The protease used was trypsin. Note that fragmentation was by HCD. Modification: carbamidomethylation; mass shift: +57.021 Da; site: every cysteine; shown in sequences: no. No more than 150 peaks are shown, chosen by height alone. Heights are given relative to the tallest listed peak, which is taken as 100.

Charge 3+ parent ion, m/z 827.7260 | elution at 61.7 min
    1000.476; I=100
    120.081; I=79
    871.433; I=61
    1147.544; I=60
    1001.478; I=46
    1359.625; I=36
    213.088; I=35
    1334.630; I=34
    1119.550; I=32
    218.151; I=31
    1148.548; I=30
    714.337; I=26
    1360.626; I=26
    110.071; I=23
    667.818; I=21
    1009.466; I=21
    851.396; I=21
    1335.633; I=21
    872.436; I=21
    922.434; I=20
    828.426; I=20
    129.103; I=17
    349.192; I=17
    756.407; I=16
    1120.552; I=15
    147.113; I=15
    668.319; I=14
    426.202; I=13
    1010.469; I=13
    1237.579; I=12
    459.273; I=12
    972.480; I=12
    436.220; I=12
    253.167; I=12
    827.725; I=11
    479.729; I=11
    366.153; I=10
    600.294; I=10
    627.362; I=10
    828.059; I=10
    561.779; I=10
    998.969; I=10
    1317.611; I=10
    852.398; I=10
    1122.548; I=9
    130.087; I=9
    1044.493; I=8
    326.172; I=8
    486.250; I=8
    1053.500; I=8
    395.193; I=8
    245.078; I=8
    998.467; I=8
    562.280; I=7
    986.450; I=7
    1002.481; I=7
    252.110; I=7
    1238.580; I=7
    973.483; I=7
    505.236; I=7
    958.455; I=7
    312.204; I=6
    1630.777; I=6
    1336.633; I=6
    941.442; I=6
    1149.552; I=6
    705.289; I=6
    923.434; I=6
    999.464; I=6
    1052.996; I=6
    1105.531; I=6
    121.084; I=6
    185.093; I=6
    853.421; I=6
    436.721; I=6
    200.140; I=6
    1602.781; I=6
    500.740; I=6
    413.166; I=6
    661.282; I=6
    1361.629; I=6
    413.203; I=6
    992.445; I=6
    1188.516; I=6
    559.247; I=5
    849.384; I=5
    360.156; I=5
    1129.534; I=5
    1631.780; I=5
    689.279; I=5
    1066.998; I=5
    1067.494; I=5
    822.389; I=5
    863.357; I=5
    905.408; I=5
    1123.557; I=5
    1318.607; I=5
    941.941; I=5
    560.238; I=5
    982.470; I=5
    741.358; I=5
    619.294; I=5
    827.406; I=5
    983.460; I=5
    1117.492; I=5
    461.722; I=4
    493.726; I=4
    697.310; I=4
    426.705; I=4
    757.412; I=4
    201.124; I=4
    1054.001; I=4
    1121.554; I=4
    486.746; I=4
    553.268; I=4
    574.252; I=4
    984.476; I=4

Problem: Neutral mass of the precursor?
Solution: 2480.156 Da, from (m/z − 1.00728) × 3.

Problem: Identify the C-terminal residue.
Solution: Lysine, K.

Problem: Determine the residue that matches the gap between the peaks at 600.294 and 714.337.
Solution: The gap is 114.043, which matches asparagine (N), residue mass 114.043.

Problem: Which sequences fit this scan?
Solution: [Acetyl]-LRFPAEDEFPDLSAHNNHMAK, probability 0.99

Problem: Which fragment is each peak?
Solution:
| m/z | ion |
|---|---|
| 110.071 | immonium H |
| 120.081 | immonium F |
| 121.084 | immonium F isotope |
| 129.103 | y1-H2O |
| 130.087 | y1-NH3 |
| 147.113 | y1 |
| 185.093 | internal PD-CO |
| 200.140 | y2-H2O |
| 201.124 | y2-NH3 |
| 213.088 | internal PD |
| 218.151 | y2 |
| 245.078 | internal ED |
| 252.110 | internal HN |
| 312.204 | b2 |
| 326.172 | internal PDL |
| 349.192 | y3 |
| 360.156 | internal FPD |
| 366.153 | internal HNN |
| 413.166 | internal PAED |
| 413.203 | internal PDLS |
| 426.202 | y7++ |
| 426.705 | y7++ isotope |
| 436.220 | b7++ |
| 436.721 | b7++ isotope |
| 459.273 | b3 |
| 461.722 | y8++ |
| 486.250 | y4 |
| 500.740 | b8++ |
| 505.236 | y9++ |
| 553.268 | y10-NH3++ |
| 561.779 | y10++ |
| 562.280 | y10++ isotope |
| 600.294 | y5 |
| 619.294 | y11++ |
| 627.362 | b5 |
| 667.818 | y12++ |
| 668.319 | y12++ isotope |
| 689.279 | internal PAEDEF |
| 697.310 | y6-NH3 |
| 714.337 | y6 |
| 741.358 | y13++ |
| 756.407 | b6 |
| 757.412 | b6 isotope |
| 827.725 | precursor+++ |
| 828.059 | precursor+++ isotope |
| 851.396 | y7 |
| 852.398 | y7 isotope |
| 853.421 | b7-H2O |
| 871.433 | b7 |
| 872.436 | b7 isotope |
| 905.408 | y8-NH3 |
| 922.434 | y8 |
| 923.434 | y8 isotope |
| 941.442 | b16++ |
| 941.941 | b16++ isotope |
| 972.480 | a8 |
| 973.483 | a8 isotope |
| 982.470 | b8-H2O |
| 992.445 | y9-NH3 |
| 998.467 | b17++ |
| 998.969 | b17++ isotope |
| 999.464 | b17++ 2nd isotope |
| 1000.476 | b8 |
| 1001.478 | b8 isotope |
| 1002.481 | b8 2nd isotope |
| 1009.466 | y9 |
| 1010.469 | y9 isotope |
| 1066.998 | b18++ |
| 1067.494 | b18++ isotope |
| 1105.531 | y10-NH3 |
| 1119.550 | a9 |
| 1120.552 | a9 isotope |
| 1121.554 | a9 2nd isotope |
| 1122.548 | y10 |
| 1123.557 | y10 isotope |
| 1129.534 | b9-H2O |
| 1147.544 | b9 |
| 1148.548 | b9 isotope |
| 1149.552 | b9 2nd isotope |
| 1237.579 | y11 |
| 1238.580 | y11 isotope |
| 1317.611 | y12-NH3 |
| 1318.607 | y12-NH3 isotope |
| 1334.630 | y12 |
| 1335.633 | y12 isotope |
| 1336.633 | y12 2nd isotope |
| 1359.625 | b11 |
| 1360.626 | b11 isotope |
| 1361.629 | b11 2nd isotope |
| 1602.781 | a14 |
| 1630.777 | b14 |
| 1631.780 | b14 isotope |